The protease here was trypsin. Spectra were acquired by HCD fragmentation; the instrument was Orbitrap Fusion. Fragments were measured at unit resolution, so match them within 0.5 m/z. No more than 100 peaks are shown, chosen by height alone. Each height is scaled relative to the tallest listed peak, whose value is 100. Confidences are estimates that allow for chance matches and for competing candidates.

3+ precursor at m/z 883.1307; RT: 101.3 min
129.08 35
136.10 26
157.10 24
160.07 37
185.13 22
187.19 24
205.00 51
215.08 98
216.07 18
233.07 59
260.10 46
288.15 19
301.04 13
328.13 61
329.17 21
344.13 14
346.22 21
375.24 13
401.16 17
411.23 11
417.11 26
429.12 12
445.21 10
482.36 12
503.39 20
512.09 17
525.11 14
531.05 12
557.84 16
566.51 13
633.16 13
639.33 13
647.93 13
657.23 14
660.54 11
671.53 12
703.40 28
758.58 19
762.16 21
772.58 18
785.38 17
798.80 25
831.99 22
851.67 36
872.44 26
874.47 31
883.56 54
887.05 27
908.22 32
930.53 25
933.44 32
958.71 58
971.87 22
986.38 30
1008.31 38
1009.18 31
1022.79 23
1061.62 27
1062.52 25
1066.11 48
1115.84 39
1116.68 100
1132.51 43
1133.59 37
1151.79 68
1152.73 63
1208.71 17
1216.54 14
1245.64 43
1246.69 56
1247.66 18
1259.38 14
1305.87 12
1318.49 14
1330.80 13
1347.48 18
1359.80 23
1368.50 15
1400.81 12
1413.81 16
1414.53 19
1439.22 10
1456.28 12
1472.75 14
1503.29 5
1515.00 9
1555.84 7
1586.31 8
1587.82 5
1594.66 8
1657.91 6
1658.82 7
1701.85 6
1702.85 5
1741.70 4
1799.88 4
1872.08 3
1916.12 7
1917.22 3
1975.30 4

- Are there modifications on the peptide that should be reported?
  No modifications to list.

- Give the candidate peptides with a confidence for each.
  MTLATDVTLDDLILAKDDLSGADIK
How sure: 0.99

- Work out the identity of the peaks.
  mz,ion
129.08,y1-H2O
205.00,a2
215.08,b2-H2O
233.07,b2
260.10,y2
328.13,b3-H2O
346.22,b3
375.24,y3
417.11,b4
429.12,y4-NH3
503.39,y5
633.16,b6
639.33,y18 3+
703.40,y7
758.58,b14 2+
851.67,y16 2+
908.22,y17 2+
933.44,y9
958.71,y18 2+
1008.31,y19 2+
1061.62,y10
1115.84,y21 2+
1132.51,y11
1133.59,y11 isotope
1151.79,y22 2+
1245.64,y12
1701.85,y16
1702.85,y16 isotope
1916.12,y18
1917.22,y18 isotope

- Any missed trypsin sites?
  Number missed: 1, directly after K16.

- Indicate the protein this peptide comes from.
  26S proteasome regulatory subunit 4 (psmc1.L, Q7SYS3), residues 372 to 396 (shared; other genes: 1).

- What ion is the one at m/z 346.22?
  The m/z 346.22 peak is b3, meaning the first 3 residues (MTL), charge 1+.

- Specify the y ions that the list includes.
  y2, y3, y5, y7, y9, y10, y11, y12, y16, y17, y18, y19, y21 and y22.